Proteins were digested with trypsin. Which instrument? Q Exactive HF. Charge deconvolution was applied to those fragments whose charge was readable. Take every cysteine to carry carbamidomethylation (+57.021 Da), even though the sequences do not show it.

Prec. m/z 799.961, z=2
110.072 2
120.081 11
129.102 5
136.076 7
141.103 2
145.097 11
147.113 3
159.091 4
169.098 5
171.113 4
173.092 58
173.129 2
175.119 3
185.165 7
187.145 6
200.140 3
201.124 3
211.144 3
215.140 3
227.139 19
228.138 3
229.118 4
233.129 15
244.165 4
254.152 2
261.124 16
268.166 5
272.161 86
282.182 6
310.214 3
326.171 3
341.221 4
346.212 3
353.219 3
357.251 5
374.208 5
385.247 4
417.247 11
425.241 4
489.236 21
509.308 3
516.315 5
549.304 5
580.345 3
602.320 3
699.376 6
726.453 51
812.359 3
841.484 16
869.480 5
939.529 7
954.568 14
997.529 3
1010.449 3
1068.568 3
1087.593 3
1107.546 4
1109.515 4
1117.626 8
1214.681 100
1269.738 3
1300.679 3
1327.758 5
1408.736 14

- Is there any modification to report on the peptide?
  No, none to report.

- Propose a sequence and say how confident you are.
  TAVIPYIDPLVAQAK, very high, 99%

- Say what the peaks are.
  129.102 y1-H2O, 136.076 Imm-Y, 145.097 a2, 147.113 y1, 171.113 internal AV, 173.092 b2, 200.140 y2-H2O, 201.124 y2-NH3, 211.144 internal IP, 229.118 internal ID, 233.129 internal PY-CO, 244.165 a3, 254.152 b3-H2O, 261.124 internal PY, 272.161 b3, 310.214 internal VIP, 326.171 internal IDP, 346.212 y3, 357.251 a4, 374.208 internal IPY, 385.247 b4, 417.247 y4, 425.241 internal DPLV, 489.236 internal PYID, 509.308 internal PLVAQ, 516.315 y5, 580.345 internal PLVAQA, 699.376 internal PYIDPL, 726.453 y7, 841.484 y8, 954.568 y9, 1117.626 y10, 1214.681 y11, 1327.758 y12

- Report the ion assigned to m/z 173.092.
  m/z 173.092 is due to b2, that is, the first 2 residues (TA), charge 1+.

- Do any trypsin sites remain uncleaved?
  Missed sites: 0.